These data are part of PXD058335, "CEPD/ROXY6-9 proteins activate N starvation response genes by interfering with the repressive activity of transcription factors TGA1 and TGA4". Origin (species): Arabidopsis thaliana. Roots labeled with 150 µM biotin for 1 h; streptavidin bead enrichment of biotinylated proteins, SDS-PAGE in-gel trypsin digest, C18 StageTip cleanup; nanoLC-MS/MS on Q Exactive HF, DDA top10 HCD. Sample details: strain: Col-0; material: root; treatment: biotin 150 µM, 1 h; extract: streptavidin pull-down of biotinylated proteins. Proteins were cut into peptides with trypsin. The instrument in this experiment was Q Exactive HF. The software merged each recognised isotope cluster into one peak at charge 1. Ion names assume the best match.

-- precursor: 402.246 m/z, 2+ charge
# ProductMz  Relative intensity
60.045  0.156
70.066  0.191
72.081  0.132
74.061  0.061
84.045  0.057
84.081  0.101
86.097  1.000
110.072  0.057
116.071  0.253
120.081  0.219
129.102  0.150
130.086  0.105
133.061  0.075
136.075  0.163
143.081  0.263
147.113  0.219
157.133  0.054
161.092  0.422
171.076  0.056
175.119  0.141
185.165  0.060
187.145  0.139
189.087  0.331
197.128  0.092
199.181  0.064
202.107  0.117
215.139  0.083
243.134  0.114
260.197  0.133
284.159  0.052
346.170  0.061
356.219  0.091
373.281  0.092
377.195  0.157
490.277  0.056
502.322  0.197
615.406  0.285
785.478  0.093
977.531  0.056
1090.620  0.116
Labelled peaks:
60.045 → a1
74.061 → immonium T
84.045 → immonium E-H2O
84.081 → immonium K-NH3
86.097 → immonium L/I
129.102 → y1-H2O
130.086 → y1-NH3
147.113 → y1
161.092 → a2
171.076 → b2-H2O
187.145 → internal TI-CO
189.087 → b2
197.128 → internal TI-H2O
215.139 → internal TI
243.134 → internal IE
260.197 → y2
284.159 → b3-H2O
356.219 → internal IEL
373.281 → y3
502.322 → y4
615.406 → y5
Top candidate: STIELLK
Confidence in the match: 50%
Runners-up: STLELIK 50%